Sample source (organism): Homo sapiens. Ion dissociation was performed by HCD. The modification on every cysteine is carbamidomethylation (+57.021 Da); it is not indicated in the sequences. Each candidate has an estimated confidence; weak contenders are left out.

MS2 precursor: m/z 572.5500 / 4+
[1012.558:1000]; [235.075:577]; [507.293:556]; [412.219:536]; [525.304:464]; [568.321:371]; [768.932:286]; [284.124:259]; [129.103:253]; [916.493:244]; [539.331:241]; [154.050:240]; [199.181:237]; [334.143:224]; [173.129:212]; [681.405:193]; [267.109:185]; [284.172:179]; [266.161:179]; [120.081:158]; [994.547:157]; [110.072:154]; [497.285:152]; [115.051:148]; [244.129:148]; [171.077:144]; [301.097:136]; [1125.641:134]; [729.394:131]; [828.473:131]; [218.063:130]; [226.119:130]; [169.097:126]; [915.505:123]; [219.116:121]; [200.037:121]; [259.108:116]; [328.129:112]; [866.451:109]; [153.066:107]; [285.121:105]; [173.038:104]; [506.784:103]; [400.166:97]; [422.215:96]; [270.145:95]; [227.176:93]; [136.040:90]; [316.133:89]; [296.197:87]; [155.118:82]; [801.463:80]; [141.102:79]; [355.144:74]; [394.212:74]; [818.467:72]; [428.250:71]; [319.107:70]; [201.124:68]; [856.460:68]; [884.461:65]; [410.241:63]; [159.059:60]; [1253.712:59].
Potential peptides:
* GCTVSM[Oxidation]VPADKLPSFLANVHK, 90%
Calculated mass: 2286.1501 Da
Identified fragments:
m/z 1012.558: y9
m/z 412.219: int(PADK)
m/z 525.304: int(PADKL)
m/z 568.321: y5
m/z 768.932: y14 2+
m/z 284.124: int(PAD)
m/z 129.103: y1-H2O
m/z 334.143: int(VSM[Oxidation])
m/z 681.405: y6
m/z 284.172: y2
m/z 266.161: y2-H2O
m/z 120.081: imm F
m/z 994.547: y9-H2O
m/z 110.072: imm H
m/z 497.285: y4
m/z 301.097: b3-H2O
m/z 1125.641: y10
m/z 828.473: y7
m/z 218.063: b2
m/z 915.505: y8
m/z 506.784: y9 2+
m/z 400.166: b4-H2O
m/z 422.215: int(ANVH)
m/z 316.133: int(VSM[Oxidation]-H2O)
m/z 818.467: y15 2+
m/z 428.250: int(ADKL)
m/z 319.107: b3